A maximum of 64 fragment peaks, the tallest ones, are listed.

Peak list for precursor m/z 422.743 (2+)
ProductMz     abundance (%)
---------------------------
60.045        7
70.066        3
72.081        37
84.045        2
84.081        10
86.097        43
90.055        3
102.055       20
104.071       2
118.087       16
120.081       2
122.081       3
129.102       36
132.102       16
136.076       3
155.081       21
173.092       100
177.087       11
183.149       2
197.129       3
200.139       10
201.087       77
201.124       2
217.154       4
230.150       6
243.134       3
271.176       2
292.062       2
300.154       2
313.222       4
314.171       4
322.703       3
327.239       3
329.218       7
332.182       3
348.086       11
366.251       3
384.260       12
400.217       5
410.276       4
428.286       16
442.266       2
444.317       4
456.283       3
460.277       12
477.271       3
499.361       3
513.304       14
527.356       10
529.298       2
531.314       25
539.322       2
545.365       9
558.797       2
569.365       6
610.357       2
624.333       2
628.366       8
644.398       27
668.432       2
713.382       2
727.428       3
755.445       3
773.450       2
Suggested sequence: AEIAKAEL - confident
Elemental formula: C37H65N9O13; Matched intensity: 59%; Backbone bonds with an ion: 5 of 7; Precursor neutral mass: 843.471 Da
Fragment matches:
y1: 132.10
y3: 332.18
y4: 460.28
y5: 531.31
y6: 644.40
y6²⁺: 322.70
b2: 201.09
b3: 314.17
b5: 513.30
b7: 713.38
y2-H2O: 243.13
y4-H2O: 442.27
a2: 173.09
int AK: 200.14
int AKA: 271.18
int IAK: 313.22
int IAKA: 384.26
int AKAE: 400.22
imm. E-H2O: 84.05
imm. K-NH3: 84.08
imm. L/I: 86.10
imm. E: 102.06
Probably co-isolated: AEVTKVVV, 2+, precursor 422.76. Ions: y1 118.09, y2 217.15, b3 300.15, y4 444.32, b5 529.30, y5 545.37, b6 628.37

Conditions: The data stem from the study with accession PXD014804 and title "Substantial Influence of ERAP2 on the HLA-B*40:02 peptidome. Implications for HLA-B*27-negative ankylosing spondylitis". The specimen is from Homo sapiens. Conditions of this sample: strain: HMy2.C1R transfected with HLA-B*40:02; material: B lymphoblastoid cells; extract: HLA class I-bound peptides (W6/32 immunoaffinity, acid elution). Digestion: none; peptides measured without protease treatment. Spectra were acquired by HCD fragmentation; the instrument was Q Exactive.